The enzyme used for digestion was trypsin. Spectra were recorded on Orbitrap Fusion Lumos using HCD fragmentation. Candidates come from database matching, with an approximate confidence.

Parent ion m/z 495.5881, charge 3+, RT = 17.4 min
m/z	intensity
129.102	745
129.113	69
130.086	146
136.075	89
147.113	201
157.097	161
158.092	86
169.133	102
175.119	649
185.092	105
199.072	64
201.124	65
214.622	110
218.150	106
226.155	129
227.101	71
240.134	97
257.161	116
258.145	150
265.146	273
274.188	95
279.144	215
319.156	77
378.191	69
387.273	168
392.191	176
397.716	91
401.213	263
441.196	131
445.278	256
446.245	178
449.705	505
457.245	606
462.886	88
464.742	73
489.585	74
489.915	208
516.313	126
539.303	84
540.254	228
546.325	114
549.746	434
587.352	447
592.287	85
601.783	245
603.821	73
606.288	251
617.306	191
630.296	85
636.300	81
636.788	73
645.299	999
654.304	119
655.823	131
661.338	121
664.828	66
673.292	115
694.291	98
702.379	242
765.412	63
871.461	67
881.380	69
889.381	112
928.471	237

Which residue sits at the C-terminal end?
R (arginine).

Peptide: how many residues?
The peptide is 12 residues long.

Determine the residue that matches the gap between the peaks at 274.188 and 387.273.
gap=113.085; residue=leucine or isoleucine (L/I); residue mass=113.084

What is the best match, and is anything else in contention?
DRREPEDAELVR
P(correct): 99%

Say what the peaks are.
y1: 175.119
y11(3+): 457.245
b7(2+): 449.705
y5: 587.352
b9(2+): 549.746
b10(2+): 606.288
y6: 702.379
y8: 928.471
b4-17: 540.254
b4(2+): 279.144
prec-17(3+): 489.915
b6(2+): 392.191
y3: 387.273
b7-17(2+): 441.196
b11(2+): 655.823
y4: 516.313
y2-17: 257.161
b3(2+): 214.622
y2: 274.188
y1-17: 158.092
internal RREP: 539.303
b5-17(2+): 319.156
prec-18(3+): 489.585
y8(2+): 464.742
internal EP: 227.101
b7-17: 881.380
Imm-R: 129.113